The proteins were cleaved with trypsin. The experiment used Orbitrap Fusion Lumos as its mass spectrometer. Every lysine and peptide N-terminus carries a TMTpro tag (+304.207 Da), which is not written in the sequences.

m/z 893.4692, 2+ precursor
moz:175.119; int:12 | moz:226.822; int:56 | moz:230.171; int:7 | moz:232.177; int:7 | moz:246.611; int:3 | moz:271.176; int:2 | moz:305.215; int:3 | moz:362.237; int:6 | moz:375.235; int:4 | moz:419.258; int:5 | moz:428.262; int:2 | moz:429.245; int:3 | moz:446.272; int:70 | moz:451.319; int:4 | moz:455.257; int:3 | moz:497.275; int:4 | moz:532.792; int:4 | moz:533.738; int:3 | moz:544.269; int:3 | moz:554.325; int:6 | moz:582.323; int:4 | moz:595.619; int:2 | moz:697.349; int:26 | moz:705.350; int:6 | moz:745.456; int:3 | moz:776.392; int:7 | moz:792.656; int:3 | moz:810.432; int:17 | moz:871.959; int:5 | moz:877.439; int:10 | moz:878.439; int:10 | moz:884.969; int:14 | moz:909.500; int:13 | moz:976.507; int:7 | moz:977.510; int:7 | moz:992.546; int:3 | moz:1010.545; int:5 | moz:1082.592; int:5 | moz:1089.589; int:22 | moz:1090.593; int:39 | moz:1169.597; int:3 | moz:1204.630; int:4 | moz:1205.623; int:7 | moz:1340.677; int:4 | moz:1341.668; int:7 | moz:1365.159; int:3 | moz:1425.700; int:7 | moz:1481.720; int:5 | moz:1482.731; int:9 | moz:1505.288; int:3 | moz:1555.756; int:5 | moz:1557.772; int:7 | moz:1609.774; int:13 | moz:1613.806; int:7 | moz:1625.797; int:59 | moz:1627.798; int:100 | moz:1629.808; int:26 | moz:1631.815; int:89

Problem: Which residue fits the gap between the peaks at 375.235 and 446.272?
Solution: The spacing of 71.037 matches alanine (A), whose residue mass is 71.037.

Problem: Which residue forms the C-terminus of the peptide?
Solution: R = arginine.

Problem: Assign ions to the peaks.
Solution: [(175.12, "y1"), (271.18, "y2-NH3"), (305.22, "cleaved tag"), (362.24, "b1"), (375.24, "y3"), (419.26, "b2"), (428.26, "y4-H2O"), (429.25, "y4-NH3"), (446.27, "y4"), (544.27, "y5-NH3"), (554.33, "a3"), (582.32, "b3"), (697.35, "b4"), (705.35, "y7"), (776.39, "y8"), (810.43, "b5"), (877.44, "y9"), (878.44, "y9 isotope"), (909.50, "b6"), (976.51, "y10"), (977.51, "y10 isotope"), (992.55, "b7-H2O"), (1010.55, "b7"), (1089.59, "y11"), (1204.63, "y12"), (1340.68, "b11")]

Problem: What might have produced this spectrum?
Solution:
  GGYDLVTASGDASLR, probability 99%

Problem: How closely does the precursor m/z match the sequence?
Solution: The theoretical m/z is 893.4687, which gives an error of +0.5 ppm.

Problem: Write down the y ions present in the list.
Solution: y1, y3, y4, y7, y8, y9, y10, y11 and y12.

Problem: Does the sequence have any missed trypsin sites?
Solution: No site was missed.